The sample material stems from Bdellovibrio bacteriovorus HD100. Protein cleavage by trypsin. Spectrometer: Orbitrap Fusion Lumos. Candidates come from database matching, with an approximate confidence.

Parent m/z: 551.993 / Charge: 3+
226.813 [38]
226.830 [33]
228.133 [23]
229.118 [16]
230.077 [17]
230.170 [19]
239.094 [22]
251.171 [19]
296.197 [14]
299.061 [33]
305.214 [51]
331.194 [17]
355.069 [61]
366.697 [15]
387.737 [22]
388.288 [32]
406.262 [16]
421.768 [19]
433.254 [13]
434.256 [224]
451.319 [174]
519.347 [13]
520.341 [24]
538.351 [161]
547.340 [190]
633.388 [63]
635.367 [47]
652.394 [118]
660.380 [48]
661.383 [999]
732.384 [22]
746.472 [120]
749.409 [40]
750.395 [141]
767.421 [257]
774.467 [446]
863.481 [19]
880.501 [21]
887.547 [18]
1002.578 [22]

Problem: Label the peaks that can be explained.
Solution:
y1: 451.319
y2: 538.351
y3: 652.394
y4: 767.421
y5: 880.501
b1: 434.256
b2: 547.340
b3: 661.383
b4: 774.467
b5: 887.547
b6: 1002.578
y2-H2O: 520.341
y3-NH3: 635.367
y4-H2O: 749.409
y4-NH3: 750.395
y5-NH3: 863.481
a1: 406.262
a2: 519.347
a3: 633.388
a4: 746.472
int(LN): 228.133
int(ID): 229.118
int(DN): 230.077
intact tag: 305.214

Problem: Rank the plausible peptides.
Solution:
* [TMTpro]-ELNLIDNSK[TMTpro] (confidence 0.99)

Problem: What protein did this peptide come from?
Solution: Aspartate--tRNA(Asp/Asn) ligase (aspS, Q6MI59), residues 456 to 464.

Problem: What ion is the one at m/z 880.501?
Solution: It is y5 at m/z 880.501: the last 5 residues (IDNSK), charge 1+.

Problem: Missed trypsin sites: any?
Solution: No missed cleavages.